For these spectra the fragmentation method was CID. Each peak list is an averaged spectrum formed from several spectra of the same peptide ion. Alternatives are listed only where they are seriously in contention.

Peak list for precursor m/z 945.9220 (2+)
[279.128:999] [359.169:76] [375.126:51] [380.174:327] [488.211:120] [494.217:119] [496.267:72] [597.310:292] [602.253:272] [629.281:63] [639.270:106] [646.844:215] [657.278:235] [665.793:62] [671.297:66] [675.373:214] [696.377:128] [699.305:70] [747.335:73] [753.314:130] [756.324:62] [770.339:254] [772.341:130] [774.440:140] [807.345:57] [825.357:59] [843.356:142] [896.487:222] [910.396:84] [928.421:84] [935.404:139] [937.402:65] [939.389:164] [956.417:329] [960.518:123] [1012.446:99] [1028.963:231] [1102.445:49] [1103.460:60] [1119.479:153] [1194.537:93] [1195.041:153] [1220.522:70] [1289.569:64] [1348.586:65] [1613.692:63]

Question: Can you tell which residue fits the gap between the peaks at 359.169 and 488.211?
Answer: The gap comes to 129.042. The residue that fits is glutamate (E), residue mass 129.043.

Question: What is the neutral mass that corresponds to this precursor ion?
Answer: By the relation M = (m/z − 1.00728) × 2, M is 1889.829 Da.

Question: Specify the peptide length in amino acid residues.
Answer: Residue count: 15.

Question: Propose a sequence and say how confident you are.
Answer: NLMENPAWYTQYTPY (high)

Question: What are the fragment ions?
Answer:
279.128: y2
956.417: b8
380.174: y3
602.253: b5
770.339: b7
939.389: b8-NH3
1119.479: b9
935.404: y7
753.314: b7-NH3
772.341: y6
488.211: b4
494.217: int TQYT
928.421: a8
359.169: b3
747.335: int PAWYTQ
1220.522: b10
699.305: b6
671.297: y5
937.402: precursor-NH3 2+
1348.586: b11
1289.569: y10
1103.460: y8-H2O
375.126: int MEN
1102.445: b9-NH3

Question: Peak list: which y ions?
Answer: y2, y3, y5, y6, y7 and y10.

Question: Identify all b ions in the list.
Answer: b3, b4, b5, b6, b7, b8, b9, b10 and b11.

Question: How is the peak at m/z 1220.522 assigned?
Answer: Identity of m/z 1220.522: b10 - the first 10 residues (NLMENPAWYT), charge 1+.

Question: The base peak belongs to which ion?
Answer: m/z 279.128, ion y2, the last 2 residues (PY), charge 1+.